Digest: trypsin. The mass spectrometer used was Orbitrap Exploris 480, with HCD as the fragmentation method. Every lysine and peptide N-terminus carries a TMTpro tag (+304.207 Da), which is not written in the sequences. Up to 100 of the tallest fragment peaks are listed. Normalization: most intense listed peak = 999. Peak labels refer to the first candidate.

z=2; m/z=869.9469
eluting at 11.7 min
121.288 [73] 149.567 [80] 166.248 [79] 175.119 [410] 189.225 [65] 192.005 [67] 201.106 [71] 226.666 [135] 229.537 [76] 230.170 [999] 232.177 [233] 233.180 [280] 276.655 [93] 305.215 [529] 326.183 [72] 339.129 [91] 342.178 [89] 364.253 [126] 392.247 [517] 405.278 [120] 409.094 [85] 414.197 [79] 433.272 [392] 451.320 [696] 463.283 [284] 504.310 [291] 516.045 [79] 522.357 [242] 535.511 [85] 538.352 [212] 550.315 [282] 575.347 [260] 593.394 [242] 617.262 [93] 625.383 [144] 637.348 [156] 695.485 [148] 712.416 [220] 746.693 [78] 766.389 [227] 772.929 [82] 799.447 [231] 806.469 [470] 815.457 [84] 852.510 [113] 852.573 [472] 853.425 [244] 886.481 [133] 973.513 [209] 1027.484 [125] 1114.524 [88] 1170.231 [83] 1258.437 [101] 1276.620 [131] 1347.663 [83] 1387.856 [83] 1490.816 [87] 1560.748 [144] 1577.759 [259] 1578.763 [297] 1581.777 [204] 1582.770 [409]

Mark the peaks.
[(451.32, "y1"), (538.35, "y2"), (625.38, "y3"), (712.42, "y4"), (799.45, "y5"), (886.48, "y6"), (973.51, "y7"), (1276.62, "y10"), (1347.66, "y11"), (392.25, "b1"), (463.28, "b2"), (550.32, "b3"), (637.35, "b4"), (766.39, "b5"), (853.43, "b6"), (1027.48, "b8"), (1114.52, "b9"), (364.25, "a1"), (305.22, "whole tag")]

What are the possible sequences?
- SASSESSSSSSK (almost certain, 99%)

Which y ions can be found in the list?
y1, y2, y3, y4, y5, y6, y7, y10 and y11.

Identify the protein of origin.
Transcription initiation factor IIE subunit beta (GTF2E2, P29084), residues 26 to 37.